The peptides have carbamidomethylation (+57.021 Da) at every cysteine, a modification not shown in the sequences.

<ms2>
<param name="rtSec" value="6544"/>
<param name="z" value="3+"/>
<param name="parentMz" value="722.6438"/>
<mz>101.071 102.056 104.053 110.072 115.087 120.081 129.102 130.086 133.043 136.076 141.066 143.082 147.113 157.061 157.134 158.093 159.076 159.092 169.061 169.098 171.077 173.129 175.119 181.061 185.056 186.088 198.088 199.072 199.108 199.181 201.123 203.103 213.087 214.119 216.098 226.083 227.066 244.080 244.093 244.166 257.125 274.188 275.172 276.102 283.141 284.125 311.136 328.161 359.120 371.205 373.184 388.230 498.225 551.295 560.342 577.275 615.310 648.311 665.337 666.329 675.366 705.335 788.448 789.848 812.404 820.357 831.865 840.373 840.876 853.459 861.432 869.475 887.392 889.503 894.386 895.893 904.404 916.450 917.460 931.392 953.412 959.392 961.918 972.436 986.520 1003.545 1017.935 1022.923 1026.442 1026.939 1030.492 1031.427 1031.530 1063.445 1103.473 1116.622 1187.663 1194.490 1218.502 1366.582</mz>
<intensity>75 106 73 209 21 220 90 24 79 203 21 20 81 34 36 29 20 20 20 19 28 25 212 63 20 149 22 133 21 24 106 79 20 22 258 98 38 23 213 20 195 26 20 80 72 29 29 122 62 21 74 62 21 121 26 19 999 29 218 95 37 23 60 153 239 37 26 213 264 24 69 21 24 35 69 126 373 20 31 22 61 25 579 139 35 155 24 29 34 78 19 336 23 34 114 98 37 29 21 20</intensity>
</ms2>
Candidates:
1) NEDQTGRFN(+0.98)MCFNYNVR | very high
PTMs: deamidation on N9
Molecular formula: C90H132N28O31S2
Protein's organism: Homo sapiens
Fragment annotation: [(961.918, "y15++"), (904.404, "y14++"), (840.876, "y13++ 13C"), (216.098, "a2"), (812.404, "y6"), (120.081, "immonium F"), (665.337, "y5"), (840.373, "y13++"), (244.093, "b2"), (175.119, "y1"), (136.076, "immonium Y"), (789.848, "y12++"), (972.436, "y7"), (895.893, "y14-NH3++"), (551.295, "y4"), (1103.473, "y8"), (102.056, "immonium E"), (226.083, "b2-H2O"), (133.043, "immonium C(cam)"), (1026.939, "y16++ 13C"), (101.071, "immonium Q"), (104.053, "immonium M"), (359.120, "b3"), (388.230, "y3"), (953.412, "y15-NH3++"), (227.066, "b2-NH3"), (1026.442, "y16++"), (1063.445, "b9"), (158.093, "y1-NH3"), (1194.490, "b10"), (648.311, "y5-NH3"), (274.188, "y2"), (831.865, "y13-NH3++"), (1017.935, "y16-NH3++"), (214.119, "NV internal"), (931.392, "b8-NH3"), (1218.502, "y9"), (371.205, "y3-NH3"), (141.066, "TG-H2O internal"), (159.076, "TG internal")]

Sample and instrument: Derived from Homo sapiens. Sample conditions: material: stimulated saliva; extract: LysC and trypsin digest; method: nano-LC C18 reversed phase, Q Exactive HF, top12 DDA HCD. The proteins had been digested by trypsin. Note that fragmentation was by HCD.